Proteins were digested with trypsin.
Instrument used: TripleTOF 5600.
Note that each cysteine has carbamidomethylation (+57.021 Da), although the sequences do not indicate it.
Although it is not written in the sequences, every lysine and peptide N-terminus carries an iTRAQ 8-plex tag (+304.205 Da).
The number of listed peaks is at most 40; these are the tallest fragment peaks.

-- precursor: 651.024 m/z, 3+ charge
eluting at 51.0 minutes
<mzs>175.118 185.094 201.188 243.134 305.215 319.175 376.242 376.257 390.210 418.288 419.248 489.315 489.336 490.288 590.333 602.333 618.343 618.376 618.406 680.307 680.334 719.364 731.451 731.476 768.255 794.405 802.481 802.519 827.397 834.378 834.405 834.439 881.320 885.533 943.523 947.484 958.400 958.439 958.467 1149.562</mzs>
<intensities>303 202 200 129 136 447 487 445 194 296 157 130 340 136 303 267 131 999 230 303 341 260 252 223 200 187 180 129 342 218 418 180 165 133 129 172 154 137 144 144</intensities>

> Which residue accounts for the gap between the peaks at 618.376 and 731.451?
The interval measures 113.075 and matches leucine or isoleucine (L/I), residue mass 113.084.

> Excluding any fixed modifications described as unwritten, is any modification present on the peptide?
No, none to report.

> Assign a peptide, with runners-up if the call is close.
AIELATTLDESLTNR 0.99

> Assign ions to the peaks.
175.118	y1
305.215	intact tag
376.257	b1
390.210	y3
489.336	b2
590.333	y5
618.376	b3
719.364	y6
731.451	b4
834.405	y7
885.533	b6-H2O
947.484	y8
1149.562	y10

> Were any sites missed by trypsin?
The peptide contains none.

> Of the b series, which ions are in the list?
b1, b2, b3 and b4.